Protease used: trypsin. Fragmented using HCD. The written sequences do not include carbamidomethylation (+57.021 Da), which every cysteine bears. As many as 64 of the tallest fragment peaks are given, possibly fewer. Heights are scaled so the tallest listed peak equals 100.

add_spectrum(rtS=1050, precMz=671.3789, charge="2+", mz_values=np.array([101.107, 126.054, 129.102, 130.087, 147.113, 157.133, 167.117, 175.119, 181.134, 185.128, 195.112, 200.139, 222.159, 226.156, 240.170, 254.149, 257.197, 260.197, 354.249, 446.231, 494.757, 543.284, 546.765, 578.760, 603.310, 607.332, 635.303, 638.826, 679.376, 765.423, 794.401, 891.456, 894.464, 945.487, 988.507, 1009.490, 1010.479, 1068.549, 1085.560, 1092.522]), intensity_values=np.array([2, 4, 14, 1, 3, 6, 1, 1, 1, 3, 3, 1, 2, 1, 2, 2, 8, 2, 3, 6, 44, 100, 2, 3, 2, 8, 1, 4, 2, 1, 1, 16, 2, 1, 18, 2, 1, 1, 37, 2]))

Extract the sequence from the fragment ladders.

The precursor m/z of 671.3789 at charge 2+ translates to a neutral mass of 1340.743 Da.

Here is the y series, read from the C-terminus and starting from water plus a proton (19.018):
y1 175.119: +156.101 = R
y(n) 679.376: +504.257 = unidentified residues
y(n) 794.401: +115.025 = D
y(n) 891.456: +97.055 = P
y(n) 988.507: +97.051 = P
y(n) 1085.560: +97.053 = P
MH+ minus the last y ion: 256.19 = tentatively K + K

b ladder as read from the N-terminus, with a proton (1.007) as the base:
b2 257.197: +256.190 = tentatively K + K
b3 354.249: +97.052 = P

That gives <gap 256.190>PPPD<gap 504.257>R; these steps do not settle the rest.

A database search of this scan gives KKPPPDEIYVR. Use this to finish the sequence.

KK accounts for the 256.190 gap (calc. 256.190).
EIYV accounts for the 504.257 gap (calc. 504.258).
Its calculated mass is 1340.745 Da, and the precursor gives 1340.743.

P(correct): 99%
Interpreted peaks:
543.284	y9²⁺
494.757	y8²⁺
1085.560	y9
988.507	y8
891.456	y7
607.332	y10²⁺
257.197	b2
446.231	y7²⁺
195.112	int PP
354.249	b3
240.170	b2-NH3
679.376	y5
101.107	a1
167.117	int PP-CO
794.401	y6
175.119	y1
226.156	int KP